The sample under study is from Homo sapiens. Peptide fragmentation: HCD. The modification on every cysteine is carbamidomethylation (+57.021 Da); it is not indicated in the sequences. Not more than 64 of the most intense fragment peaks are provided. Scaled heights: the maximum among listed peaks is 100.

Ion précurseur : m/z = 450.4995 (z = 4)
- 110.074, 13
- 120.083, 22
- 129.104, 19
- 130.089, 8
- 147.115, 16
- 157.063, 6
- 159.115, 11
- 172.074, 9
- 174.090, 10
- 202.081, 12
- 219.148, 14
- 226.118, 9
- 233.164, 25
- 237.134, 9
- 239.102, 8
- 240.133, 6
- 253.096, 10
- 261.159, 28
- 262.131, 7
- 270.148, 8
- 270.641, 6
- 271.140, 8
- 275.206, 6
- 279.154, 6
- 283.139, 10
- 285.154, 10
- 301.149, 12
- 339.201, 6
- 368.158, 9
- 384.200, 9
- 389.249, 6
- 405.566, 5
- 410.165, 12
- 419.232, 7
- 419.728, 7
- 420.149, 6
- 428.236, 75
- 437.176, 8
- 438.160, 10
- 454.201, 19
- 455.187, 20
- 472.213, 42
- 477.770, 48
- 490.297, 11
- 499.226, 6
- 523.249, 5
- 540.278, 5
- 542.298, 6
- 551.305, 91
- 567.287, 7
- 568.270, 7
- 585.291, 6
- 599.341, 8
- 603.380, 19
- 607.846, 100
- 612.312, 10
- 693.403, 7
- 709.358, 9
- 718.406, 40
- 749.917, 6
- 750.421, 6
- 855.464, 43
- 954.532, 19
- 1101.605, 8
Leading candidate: NSVNGIIFVHDLTNKK (99%)
PTMs: none
Molecular formula: C80H131N23O24
Calculated monoisotopic mass: 1797.9737 Da
Precursor mass error: -2.7 ppm
Backbone bonds with an ion: 12 of 15
Residues whose order the peaks leave open: N1-S2, N4-G5
Peak labels:
- b2, 202.08
- int IF-CO, 233.16
- int VH, 237.13
- int IF, 261.16
- int VNG, 271.14
- y2, 275.21
- b3-H2O, 283.14
- int NGI, 285.15
- b3, 301.15
- int FVH, 384.20
- y3, 389.25
- y10^3+, 405.57
- y7-H2O^2+, 419.23
- y7^2+, 428.24
- b5-H2O, 454.20
- b5-NH3, 455.19
- b5, 472.21
- y8^2+, 477.77
- y4, 490.30
- int FVHD, 499.23
- y9-H2O^2+, 542.30
- y9^2+, 551.31
- b6-H2O, 567.29
- b6-NH3, 568.27
- b6, 585.29
- y5, 603.38
- y10^2+, 607.85
- y6, 718.41
- y13^2+, 749.92
- y13^2+ 13C, 750.42
- y7, 855.46
- y8, 954.53
- y9, 1101.61